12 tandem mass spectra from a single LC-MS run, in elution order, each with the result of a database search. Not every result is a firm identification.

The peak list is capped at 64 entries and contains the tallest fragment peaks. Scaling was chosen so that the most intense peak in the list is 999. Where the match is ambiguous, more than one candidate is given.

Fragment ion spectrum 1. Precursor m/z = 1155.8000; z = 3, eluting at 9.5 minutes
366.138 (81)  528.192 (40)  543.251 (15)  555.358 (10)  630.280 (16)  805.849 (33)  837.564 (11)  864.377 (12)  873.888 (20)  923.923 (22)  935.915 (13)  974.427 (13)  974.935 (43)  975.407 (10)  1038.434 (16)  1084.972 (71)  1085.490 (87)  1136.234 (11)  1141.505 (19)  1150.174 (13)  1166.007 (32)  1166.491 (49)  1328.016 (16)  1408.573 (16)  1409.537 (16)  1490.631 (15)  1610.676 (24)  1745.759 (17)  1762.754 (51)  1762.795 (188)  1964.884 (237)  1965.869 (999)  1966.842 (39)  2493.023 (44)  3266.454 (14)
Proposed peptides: unassigned

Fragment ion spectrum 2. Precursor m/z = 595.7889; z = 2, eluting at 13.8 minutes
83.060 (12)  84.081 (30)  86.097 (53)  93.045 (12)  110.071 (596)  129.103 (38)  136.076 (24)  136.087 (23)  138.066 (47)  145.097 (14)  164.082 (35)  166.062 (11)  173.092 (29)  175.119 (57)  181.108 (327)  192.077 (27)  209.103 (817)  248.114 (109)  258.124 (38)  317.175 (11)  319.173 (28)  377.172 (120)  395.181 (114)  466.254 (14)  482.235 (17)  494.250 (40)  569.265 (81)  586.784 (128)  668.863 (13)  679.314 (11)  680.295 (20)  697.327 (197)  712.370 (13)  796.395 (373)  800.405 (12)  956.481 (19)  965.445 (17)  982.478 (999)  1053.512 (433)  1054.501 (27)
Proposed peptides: unknown

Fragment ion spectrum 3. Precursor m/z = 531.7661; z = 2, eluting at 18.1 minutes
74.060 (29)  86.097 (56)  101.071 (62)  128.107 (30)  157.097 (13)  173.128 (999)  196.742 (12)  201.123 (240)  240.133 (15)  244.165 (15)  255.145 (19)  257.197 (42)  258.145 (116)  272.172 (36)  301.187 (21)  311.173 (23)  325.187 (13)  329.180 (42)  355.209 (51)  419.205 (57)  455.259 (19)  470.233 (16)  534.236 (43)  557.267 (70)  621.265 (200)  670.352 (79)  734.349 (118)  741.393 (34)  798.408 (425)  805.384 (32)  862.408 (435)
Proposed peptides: unidentified

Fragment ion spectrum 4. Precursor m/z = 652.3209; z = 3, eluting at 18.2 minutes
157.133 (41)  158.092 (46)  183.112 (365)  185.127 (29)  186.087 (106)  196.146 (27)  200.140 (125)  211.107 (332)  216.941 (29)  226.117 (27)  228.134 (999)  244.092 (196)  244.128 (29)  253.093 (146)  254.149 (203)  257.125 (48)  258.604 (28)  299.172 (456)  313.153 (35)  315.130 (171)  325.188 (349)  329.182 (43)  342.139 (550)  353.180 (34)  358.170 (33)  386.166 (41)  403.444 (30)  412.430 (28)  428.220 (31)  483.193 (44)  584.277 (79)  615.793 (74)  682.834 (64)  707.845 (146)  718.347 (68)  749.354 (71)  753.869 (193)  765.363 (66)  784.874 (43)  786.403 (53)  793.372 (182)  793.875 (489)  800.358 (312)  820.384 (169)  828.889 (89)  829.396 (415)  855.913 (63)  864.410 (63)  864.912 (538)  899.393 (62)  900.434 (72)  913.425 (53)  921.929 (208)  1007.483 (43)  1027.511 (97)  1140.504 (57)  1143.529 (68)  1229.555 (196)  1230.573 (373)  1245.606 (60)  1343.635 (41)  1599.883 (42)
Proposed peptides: unassigned

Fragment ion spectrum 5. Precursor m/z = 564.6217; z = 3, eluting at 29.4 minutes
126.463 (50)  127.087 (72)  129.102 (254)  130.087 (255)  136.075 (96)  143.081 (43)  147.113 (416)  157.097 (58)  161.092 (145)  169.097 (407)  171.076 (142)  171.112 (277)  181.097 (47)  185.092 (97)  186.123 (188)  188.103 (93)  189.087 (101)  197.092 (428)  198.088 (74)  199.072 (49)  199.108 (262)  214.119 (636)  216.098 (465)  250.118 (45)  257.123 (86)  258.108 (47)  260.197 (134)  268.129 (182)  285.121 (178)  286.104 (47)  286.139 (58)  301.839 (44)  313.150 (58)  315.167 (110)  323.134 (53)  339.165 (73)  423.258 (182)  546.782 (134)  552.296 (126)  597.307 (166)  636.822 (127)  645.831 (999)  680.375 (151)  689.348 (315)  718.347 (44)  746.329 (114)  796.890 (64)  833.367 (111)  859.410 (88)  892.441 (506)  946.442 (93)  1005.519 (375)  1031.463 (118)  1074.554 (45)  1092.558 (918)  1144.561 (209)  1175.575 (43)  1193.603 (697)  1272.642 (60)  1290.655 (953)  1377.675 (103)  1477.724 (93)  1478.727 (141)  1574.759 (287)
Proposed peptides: none found

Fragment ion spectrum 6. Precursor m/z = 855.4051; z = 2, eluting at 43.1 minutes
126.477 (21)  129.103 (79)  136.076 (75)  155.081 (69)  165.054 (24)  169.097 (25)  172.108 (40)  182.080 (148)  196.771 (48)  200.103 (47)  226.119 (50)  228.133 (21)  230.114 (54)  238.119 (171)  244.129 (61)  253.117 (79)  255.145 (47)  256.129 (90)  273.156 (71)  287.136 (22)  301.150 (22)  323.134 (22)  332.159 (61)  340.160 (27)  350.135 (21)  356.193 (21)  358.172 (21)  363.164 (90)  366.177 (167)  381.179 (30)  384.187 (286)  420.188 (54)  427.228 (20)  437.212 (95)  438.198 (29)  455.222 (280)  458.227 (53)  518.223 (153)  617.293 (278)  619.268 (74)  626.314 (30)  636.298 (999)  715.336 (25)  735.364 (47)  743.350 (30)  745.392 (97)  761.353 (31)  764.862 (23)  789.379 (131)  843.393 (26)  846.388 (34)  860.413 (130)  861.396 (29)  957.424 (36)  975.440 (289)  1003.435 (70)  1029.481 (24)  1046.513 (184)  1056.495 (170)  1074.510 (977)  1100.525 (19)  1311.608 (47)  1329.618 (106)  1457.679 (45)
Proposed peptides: no reliable match

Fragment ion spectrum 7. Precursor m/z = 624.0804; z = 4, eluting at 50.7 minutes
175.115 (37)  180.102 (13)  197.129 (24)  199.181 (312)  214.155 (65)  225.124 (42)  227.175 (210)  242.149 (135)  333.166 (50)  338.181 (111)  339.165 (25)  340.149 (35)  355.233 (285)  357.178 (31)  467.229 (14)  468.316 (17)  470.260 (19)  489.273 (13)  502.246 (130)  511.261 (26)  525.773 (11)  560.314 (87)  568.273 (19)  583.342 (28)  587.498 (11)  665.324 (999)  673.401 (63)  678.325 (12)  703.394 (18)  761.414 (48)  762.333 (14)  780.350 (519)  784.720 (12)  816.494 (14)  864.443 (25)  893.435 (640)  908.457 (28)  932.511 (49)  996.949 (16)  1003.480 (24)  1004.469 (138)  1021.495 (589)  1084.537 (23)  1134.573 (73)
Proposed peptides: unknown
Several fragments fit a peptide of similar m/z: ILQIDPTEYR/2 at m/z 624.34, with b2 227.18 | y2 338.18 | b3 355.23 | b4 468.32 | y4 568.27 | b5 583.34 | y5 665.32 | y6 780.35 | y7 893.44 | y8 1021.50 | y9 1134.57

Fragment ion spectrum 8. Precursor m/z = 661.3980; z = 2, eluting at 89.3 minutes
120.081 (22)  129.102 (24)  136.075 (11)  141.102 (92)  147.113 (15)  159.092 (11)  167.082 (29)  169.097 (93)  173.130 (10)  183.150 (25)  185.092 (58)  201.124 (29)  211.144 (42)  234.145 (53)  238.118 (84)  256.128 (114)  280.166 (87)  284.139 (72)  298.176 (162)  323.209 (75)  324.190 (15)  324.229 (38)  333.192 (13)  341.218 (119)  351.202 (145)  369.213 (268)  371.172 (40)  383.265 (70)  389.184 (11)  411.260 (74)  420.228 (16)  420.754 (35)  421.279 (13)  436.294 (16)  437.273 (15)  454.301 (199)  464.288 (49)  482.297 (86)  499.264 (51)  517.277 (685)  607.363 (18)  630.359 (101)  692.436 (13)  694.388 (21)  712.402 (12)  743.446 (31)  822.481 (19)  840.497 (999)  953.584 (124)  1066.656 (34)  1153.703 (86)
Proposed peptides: none found

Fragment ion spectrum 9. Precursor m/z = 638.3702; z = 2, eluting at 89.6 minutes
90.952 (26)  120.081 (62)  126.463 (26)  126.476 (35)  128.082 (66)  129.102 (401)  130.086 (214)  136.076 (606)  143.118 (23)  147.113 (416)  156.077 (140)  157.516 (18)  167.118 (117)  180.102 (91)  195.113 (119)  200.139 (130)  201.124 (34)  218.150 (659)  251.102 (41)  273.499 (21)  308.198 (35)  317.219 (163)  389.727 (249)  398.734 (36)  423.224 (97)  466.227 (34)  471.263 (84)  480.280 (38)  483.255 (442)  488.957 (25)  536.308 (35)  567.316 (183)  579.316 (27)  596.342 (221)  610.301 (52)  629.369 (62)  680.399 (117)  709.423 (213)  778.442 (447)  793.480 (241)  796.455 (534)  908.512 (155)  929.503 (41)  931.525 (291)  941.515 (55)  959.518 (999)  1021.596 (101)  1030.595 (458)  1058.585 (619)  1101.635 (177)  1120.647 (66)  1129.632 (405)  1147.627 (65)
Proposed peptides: no peptide assigned

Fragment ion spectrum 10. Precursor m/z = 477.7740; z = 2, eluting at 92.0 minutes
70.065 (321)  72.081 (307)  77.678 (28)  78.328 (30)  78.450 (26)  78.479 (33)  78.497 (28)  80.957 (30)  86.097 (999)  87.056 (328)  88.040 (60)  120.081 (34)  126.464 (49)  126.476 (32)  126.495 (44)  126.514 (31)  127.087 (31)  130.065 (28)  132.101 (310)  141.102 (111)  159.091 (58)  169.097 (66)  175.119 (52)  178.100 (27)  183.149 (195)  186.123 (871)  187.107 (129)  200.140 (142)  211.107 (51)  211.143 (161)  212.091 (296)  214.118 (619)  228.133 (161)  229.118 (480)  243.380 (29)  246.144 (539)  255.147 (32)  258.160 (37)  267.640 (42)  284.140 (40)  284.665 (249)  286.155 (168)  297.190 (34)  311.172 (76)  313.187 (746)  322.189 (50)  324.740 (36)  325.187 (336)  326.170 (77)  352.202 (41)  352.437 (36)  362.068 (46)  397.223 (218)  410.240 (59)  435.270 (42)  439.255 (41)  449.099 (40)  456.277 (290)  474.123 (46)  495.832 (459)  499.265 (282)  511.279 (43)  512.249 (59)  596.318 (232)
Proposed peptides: no reliable match

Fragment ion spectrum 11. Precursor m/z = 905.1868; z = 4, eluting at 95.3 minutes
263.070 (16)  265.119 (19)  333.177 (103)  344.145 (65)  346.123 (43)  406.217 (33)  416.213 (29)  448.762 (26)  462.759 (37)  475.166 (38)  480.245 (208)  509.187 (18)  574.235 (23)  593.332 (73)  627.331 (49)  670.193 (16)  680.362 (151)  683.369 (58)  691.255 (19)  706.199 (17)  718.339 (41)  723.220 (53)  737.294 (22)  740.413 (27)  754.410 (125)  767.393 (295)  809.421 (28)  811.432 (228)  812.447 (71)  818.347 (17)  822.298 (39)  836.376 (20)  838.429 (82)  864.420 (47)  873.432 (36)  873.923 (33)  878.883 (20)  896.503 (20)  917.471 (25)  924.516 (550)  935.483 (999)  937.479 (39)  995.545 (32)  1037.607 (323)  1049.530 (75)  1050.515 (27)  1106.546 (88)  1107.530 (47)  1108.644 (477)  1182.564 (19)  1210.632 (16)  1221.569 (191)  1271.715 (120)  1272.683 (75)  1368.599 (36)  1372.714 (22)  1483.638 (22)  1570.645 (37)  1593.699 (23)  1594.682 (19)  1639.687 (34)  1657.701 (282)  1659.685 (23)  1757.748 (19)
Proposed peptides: not identified

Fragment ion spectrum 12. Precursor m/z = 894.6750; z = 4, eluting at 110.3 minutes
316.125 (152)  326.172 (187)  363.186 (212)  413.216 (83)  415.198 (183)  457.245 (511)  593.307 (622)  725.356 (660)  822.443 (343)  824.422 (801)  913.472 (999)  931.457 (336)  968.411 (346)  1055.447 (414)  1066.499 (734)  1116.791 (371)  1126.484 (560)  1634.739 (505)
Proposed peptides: unidentified

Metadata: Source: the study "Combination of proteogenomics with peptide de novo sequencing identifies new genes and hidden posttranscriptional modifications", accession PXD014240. The sample derives from Sordaria macrospora. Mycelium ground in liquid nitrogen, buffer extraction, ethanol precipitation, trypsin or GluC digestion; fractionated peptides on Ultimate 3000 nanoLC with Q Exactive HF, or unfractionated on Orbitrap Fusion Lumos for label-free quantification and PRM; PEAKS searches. Experimental condition: strain: R19027 (wild type); genotype: wild type; genome: PRJNA391581; material: mycelium; time: 7 days; medium: BMM liquid medium; method: trypsin digestion, pH 8. Digest: trypsin.